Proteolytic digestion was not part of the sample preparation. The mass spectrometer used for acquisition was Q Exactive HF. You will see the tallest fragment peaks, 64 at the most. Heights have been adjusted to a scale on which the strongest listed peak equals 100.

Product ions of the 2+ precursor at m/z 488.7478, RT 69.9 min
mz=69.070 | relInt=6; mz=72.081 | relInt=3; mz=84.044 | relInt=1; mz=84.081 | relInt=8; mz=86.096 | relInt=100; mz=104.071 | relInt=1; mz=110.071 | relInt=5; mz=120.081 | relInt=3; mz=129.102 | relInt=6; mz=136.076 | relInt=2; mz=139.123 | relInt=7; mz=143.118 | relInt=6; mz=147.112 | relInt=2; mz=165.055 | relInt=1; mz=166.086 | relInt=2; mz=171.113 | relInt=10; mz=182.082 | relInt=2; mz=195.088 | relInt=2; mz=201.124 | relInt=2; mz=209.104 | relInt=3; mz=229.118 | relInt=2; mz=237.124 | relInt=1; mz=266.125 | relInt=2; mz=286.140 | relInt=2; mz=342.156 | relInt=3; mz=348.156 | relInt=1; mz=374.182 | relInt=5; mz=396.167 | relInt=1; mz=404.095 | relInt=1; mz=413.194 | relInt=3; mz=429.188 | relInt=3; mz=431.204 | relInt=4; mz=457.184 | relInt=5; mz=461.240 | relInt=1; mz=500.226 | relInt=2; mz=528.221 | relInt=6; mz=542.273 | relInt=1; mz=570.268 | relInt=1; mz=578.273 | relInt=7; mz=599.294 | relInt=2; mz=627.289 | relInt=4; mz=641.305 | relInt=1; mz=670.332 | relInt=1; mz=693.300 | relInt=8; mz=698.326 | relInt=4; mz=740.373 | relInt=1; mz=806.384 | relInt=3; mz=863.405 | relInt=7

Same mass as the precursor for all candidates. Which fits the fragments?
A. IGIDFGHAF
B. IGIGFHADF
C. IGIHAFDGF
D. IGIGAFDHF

A, peptide IGIDFGHAF.

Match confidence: 99%
Identified fragments:
86.10 immonium L/I
110.07 immonium H
120.08 immonium F
143.12 a2+
166.09 y1+
171.11 b2+
195.09 int(GH)
201.12 int(ID-CO)
209.10 int(HA)
229.12 int(ID)
237.12 y2+
266.13 int(GHA)
286.14 int(GID)
342.16 int(FGH)
374.18 y3+
413.19 y4-H2O+
431.20 y4+
457.18 int(DFGH)
578.27 y5+
693.30 y6+
740.37 b7+
806.38 y7+
863.41 y8+